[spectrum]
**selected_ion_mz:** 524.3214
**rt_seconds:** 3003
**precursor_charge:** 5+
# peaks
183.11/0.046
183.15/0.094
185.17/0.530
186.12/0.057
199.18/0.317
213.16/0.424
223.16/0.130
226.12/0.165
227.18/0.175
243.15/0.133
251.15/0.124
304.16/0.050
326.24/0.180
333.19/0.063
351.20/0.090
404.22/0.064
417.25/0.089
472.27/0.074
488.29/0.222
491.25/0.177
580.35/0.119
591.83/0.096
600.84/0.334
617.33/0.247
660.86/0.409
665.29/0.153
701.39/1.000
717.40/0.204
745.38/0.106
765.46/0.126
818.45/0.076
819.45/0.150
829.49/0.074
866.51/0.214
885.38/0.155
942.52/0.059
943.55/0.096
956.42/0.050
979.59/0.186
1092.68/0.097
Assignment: VLLLTGKPKPTGVLGTVNKPLSATGR, probable, 90%
Modifications: none | Formula: C118H209N33O33 | Monoisotopic mass: 2616.5691 Da | Matched intensity: 55% | Cleavages seen: 9 of 25 | From protein: Sister chromatid cohesion protein PDS5 homolog A (Pds5a, Q6A026) | Observed mass: 2616.571 Da | Residues the ladder does not order: V1-L2, L4-L14, G15-V17, P20-L21, T24-R26
Interpreted peaks:
a2 185.17
int. GK 186.12
int. LL-28 199.18
b2 213.16
int. LL 227.18
int. NK 243.15
b3 326.24
y3 333.19
y7(2+) 351.20
y4 404.22
y9(2+) 472.27
y5 491.25
int. PKPTGV 580.35
y12-18(2+) 591.83
y12(2+) 600.84
y7 701.39
y8 829.49

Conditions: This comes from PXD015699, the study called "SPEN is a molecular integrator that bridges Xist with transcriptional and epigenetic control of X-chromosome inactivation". organism=Mus musculus. The sample: material: nuclear extract; extract: GFP-trap immunoprecipitate. Enzyme: trypsin. The fragmentation method was HCD, and the measurements were made on Q Exactive HF-X.